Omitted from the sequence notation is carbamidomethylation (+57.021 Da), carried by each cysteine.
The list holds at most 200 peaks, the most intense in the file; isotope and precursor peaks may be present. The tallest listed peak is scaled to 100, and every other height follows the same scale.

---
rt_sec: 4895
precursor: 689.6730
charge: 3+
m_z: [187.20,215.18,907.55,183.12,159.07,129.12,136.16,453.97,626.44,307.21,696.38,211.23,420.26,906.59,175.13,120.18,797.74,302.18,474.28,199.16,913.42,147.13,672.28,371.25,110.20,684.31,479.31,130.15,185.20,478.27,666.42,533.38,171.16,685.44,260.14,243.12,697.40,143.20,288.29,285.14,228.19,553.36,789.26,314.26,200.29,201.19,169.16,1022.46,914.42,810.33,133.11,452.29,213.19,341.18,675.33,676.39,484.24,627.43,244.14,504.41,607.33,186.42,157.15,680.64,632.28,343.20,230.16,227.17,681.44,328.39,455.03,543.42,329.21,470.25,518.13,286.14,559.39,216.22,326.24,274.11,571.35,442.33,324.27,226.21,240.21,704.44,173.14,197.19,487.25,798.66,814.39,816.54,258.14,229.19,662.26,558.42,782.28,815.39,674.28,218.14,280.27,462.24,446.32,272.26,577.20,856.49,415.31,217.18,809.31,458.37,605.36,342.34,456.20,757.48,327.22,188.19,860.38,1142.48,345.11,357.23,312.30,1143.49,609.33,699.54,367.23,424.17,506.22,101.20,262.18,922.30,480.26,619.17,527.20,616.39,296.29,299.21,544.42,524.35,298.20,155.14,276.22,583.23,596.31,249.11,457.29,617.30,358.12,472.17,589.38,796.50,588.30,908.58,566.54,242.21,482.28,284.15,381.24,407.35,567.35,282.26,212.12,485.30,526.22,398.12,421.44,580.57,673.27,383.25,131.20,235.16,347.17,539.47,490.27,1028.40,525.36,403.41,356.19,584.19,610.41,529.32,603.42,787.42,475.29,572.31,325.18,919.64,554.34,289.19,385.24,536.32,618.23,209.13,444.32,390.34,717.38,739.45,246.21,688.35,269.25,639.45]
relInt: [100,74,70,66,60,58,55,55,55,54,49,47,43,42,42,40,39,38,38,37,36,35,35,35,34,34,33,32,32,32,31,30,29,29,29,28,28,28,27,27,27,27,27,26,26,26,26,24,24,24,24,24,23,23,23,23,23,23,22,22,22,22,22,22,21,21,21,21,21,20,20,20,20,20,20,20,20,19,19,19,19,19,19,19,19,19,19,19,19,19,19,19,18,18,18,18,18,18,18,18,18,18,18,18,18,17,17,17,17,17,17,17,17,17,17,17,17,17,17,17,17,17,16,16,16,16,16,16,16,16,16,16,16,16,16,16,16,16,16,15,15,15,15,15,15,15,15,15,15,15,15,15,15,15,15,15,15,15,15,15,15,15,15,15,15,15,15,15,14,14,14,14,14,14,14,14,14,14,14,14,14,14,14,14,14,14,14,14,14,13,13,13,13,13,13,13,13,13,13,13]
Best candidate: TIVCPLIQNDGCYLLCK
Probability correct: 99%
Modifications: only the fixed ones | Calculated monoisotopic mass: 2065.9999 Da | Precursor error: -1.3 ppm
Assigned peaks:
147.13: y1 +K
307.21: y2 +C
420.26: y3 +L
533.38: y4 +L
696.38: y5 +Y
856.49: y6 +C
913.42: y7 +G
1028.40: y8 +D
1142.48: y9 +N
797.74: y13 2+
215.18: b2 +TI
314.26: b3 +V
474.28: b4 +C
571.35: b5 +P
129.12: y1-H2O
197.19: b2-H2O
553.36: b5-H2O
666.42: b6-H2O
187.20: a2
136.16: imm. Y
421.44: y3 M+1
475.29: b4 M+1
697.40: y5 M+1
914.42: y7 M+1

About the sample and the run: The analysed material came from Salmonella phage SPN3US. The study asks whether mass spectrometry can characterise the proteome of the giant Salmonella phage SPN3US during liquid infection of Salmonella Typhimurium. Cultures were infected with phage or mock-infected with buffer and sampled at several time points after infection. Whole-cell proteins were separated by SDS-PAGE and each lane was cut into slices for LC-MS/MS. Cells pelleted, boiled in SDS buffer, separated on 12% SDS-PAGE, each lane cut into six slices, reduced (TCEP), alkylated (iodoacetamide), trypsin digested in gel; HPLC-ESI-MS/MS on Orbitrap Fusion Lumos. Sample conditions: material: cells; medium: M9CA medium with glucose. Cleavage enzyme: trypsin. Instrument | Orbitrap Fusion Lumos. Expect fragment mass errors of up to 0.5 m/z.